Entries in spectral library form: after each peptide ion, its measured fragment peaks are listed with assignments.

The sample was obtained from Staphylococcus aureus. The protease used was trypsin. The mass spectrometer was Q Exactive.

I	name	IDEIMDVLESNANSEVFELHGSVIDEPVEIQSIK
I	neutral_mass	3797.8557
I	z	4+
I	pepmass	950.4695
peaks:
(147.113 49) <y1>, (169.133 44) <int. PV-CO>, (197.128 36) <int. PV>, (199.070 33), (201.123 236) <a2>
(202.082 48) <int. SN>, (213.159 49) <int. VL>, (229.118 263) <b2>, (243.134 86) <int. EI>, (245.076 54) <int. DE>
(289.583 36), (311.171 42), (326.170 68) <int. EPV>, (330.165 38) <a3>, (331.122 46) <int. ESN>
(346.143 72) <int. MDV>, (347.228 62) <y3>, (358.160 430) <b3>, (396.176 47), (425.239 39)
(427.183 51), (439.254 44) <int. PVEI>, (443.249 84) <a4>, (445.192 61), (457.227 35) <int. DVLE>
(457.239 41), (471.191 42), (471.244 84) <b4>, (475.287 85) <y4>, (489.200 114) <int. DEIM>
(495.105 37), (515.244 64), (522.078 44), (558.224 46), (572.258 46)
(586.214 36), (588.268 136), (588.370 126) <y5>, (604.225 67), (666.310 53)
(685.339 78), (699.298 52) <b6-H2O>, (703.299 169), (717.311 130) <b6>, (717.412 260) <y6>
(727.925 50), (771.354 46), (793.968 61), (798.364 66) <b7-H2O>, (816.375 256) <b7>
(816.485 90) <y7>, (825.937 84) <y15^2+>, (882.480 47) <y16^2+>, (908.773 49), (913.534 999) <y8>
(929.462 106) <b8>, (947.506 76), (959.040 51), (998.492 55), (1012.027 47) <y18-NH3^2+>
(1042.579 136) <y9>, (1061.448 58), (1095.641 45), (1100.122 56), (1106.086 56)
(1137.149 219), (1157.607 199) <y10>, (1169.622 55), (1202.670 59), (1255.946 54)
(1291.293 58), (1363.174 72), (1369.757 55) <y12>, (1426.694 54) <y26-H2O^2+>, (1435.709 87) <y26^2+>
(1449.866 63), (1513.812 138) <y14>, (1650.893 59), (1818.012 55), (1918.080 157)
(2016.092 50), (2040.057 165) <y18>, (2103.176 263), (2139.130 154) <y19>, (2217.274 176)
(2268.178 106) <y20>, (2274.282 466), (2354.226 52), (2355.202 230) <y21>, (2405.326 137)
(2452.230 100) <y22-NH3>, (2469.245 256) <y22>, (2492.363 157), (2523.254 68) <y23-NH3>, (2540.325 153)
(2621.382 68), (2637.299 54) <y24-NH3>, (2741.368 99) <y25>, (3052.445 52), (3347.824 62)
$$$$
Assignment confidence: confident

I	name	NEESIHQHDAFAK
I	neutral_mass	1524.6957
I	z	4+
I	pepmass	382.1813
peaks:
(120.081 278) <imm. F>, (125.034 58), (126.098 42), (129.102 197) <y1-H2O>, (130.086 135) <y1-NH3>
(136.039 95), (138.478 53), (139.050 47), (143.882 54), (147.113 227) <y1>
(157.061 72), (158.092 62), (159.113 421), (160.506 48), (167.045 78)
(173.128 141), (198.087 45), (200.139 70) <y2-H2O>, (202.334 57), (204.307 53)
(209.055 55), (218.150 207) <y2>, (229.308 63), (245.993 59), (247.071 114)
(249.098 85), (249.697 64), (266.124 186), (293.076 86), (332.649 86)
(339.080 123), (344.174 75), (362.098 75), (365.217 249) <y3>, (388.524 96)
(399.188 77), (404.226 79), (408.701 71) <y7^2+>, (415.182 120), (422.228 106)
(425.535 96), (431.539 81), (436.256 243) <y4>, (450.701 210), (466.241 89) <int. SIHQ>
(479.706 96) <b8-NH3^2+>, (494.203 84), (506.711 104), (510.237 95), (517.179 78)
(534.218 104), (551.281 352) <y5>, (553.310 69), (563.056 96), (630.320 194)
(651.298 87), (688.338 206) <y6>, (798.388 159) <y7-H2O>, (816.398 149) <y7>, (827.421 146)
(953.458 556) <y8>, (956.525 999), (1153.566 145), (1153.574 124) <y10>, (1264.596 123) <y11-H2O>
(1302.786 89), (1421.725 108), (1559.989 99)
$$$$
Assignment confidence: confident